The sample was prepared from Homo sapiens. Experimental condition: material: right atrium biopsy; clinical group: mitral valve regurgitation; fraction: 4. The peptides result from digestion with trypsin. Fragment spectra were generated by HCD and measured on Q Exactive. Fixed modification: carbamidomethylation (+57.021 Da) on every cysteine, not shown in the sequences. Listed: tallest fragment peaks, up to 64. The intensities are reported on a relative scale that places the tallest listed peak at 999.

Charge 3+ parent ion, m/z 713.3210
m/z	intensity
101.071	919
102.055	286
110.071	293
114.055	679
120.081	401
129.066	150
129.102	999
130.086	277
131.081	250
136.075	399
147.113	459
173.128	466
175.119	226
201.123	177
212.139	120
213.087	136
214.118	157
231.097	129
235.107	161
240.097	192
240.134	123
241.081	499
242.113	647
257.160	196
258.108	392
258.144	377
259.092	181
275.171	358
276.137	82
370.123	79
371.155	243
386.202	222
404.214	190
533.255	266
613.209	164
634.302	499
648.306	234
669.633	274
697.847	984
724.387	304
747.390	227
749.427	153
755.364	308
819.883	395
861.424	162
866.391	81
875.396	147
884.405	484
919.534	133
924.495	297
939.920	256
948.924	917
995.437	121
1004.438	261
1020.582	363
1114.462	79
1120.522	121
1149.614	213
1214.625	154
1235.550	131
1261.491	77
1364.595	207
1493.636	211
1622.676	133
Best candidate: (ac)-AQEEEDVRDYNLTEEQK
Match confidence: firm, 99%
Mods: acetylation on the N-terminus | Formula: C88H136N24O38 | Calculated mass: 2136.9447 Da | Error: -1.7 ppm | Backbone bonds with an ion: 14 of 16 | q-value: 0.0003 | From protein: Protein archease (ZBTB8OS, Q8IWT0) | Species: Homo sapiens | Neutral mass: 2136.941 Da | Order not shown by the fragments: V7-D9
Ion assignments: 101.071 (imm(Q)), 102.055 (imm(E)), 114.055 (b1), 129.102 (y1-18), 130.086 (y1-17), 136.075 (imm(Y)), 147.113 (y1), 213.087 (internal TE-18), 214.118 (a2), 231.097 (internal TE), 240.097 (internal QE-18), 241.081 (internal EE-18), 242.113 (b2), 257.160 (y2-18), 258.108 (internal QE), 258.144 (y2-17), 259.092 (internal EE), 275.171 (y2), 371.155 (b3), 386.202 (y3-18), 404.214 (y3), 533.255 (y4), 634.302 (y5), 697.847 (y11^2), 747.390 (y6), 755.364 (y12^2), 819.883 (y13^2), 861.424 (y7), 875.396 (y14-18^2), 884.405 (y14^2), 939.920 (y15-18^2), 948.924 (y15^2), 1004.438 (y16-17^2), 1114.462 (b9)